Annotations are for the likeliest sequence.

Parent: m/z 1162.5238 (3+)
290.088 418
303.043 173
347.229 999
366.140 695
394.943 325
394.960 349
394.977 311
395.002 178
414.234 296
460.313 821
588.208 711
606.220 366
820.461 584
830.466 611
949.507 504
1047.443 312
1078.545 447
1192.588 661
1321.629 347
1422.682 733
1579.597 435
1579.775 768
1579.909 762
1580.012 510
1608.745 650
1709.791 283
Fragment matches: y(3) at 347.229 | y(4) at 460.313 | y(7) at 820.461 | y(8) at 949.507 | y(9) at 1078.545 | y(10) at 1192.588 | y(11) at 1321.629 | y(12) at 1422.682 | y(14) at 1608.745 | y(15) at 1709.791 | b(6) at 606.220 | b(11) at 1047.443 | b(6)-H2O at 588.208
Interpretation: TESGC[Carbamidomethyl]APTSGVTQTNGNNTGETENEESC[Carbamidomethyl]LLISK - high, 90%
Mods: carbamidomethylation on C5 and carbamidomethylation on C28 | Elemental formula: C137H225N41O61S2 | Monoisotopic mass: 3484.5206 Da | Matched intensity: 56% | Source protein: E3 ubiquitin-protein ligase RNF168 (RNF168, Q8IYW5) | Location: 351-383 | Species: Homo sapiens | Order not shown by the fragments: T1-A6, P7-V11, T12-N18, G20-E21, S27-L29, I31-K33

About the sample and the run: Material from Homo sapiens was analysed. The sample: strain: U2OS; material: cells; genotype: stable HA-RelA expression; treatment: vehicle (DMSO); dose: 0.1% DMSO; time: 120 min; medium: DMEM with 10% FBS; extract: anti-HA RelA immunoprecipitation, TiO2 phosphopeptide enrichment. Proteins were proteolysed with trypsin. Acquired on Q Exactive HF with HCD.